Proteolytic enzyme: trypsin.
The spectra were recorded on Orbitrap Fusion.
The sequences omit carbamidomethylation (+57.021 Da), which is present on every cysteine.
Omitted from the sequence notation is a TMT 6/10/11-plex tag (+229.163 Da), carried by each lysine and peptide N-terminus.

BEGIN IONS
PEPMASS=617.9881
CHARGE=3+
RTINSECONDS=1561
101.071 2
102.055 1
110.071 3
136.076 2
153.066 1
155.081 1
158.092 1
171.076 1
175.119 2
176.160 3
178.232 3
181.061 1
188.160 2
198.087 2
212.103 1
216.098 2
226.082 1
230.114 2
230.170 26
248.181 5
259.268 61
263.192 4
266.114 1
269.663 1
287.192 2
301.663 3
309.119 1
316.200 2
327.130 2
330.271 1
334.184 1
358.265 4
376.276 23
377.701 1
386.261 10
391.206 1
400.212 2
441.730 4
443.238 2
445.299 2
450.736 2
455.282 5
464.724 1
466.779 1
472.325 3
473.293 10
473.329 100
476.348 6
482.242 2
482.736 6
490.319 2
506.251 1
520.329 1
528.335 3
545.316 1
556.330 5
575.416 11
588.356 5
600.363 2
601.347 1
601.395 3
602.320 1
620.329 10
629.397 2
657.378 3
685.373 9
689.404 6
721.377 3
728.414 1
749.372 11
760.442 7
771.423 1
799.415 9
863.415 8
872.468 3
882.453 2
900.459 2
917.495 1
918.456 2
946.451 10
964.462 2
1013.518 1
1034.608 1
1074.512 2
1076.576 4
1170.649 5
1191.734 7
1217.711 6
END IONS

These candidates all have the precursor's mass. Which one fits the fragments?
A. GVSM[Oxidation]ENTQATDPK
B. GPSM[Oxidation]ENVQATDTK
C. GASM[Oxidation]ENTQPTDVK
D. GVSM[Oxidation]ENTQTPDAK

Answer: A

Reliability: 0.99
Peak identities: {"101.071": "imm. Q", "102.055": "imm. E", "198.087": "int NT-H2O", "212.103": "int TQ-H2O", "216.098": "int NT", "230.114": "int TQ", "230.170": "intact tag", "287.192": "b1", "358.265": "a2", "376.276": "y1", "386.261": "b2", "445.299": "a3", "455.282": "b3-H2O", "473.293": "b3", "473.329": "y2", "556.330": "b4-CH4SO", "588.356": "y3", "602.320": "b4-H2O", "620.329": "b4", "685.373": "b5-CH4SO", "689.404": "y4", "721.377": "a5", "749.372": "b5", "760.442": "y5", "799.415": "b6-CH4SO", "863.415": "b6", "900.459": "b7-CH4SO", "946.451": "b7-H2O", "964.462": "b7", "1074.512": "b8-H2O"}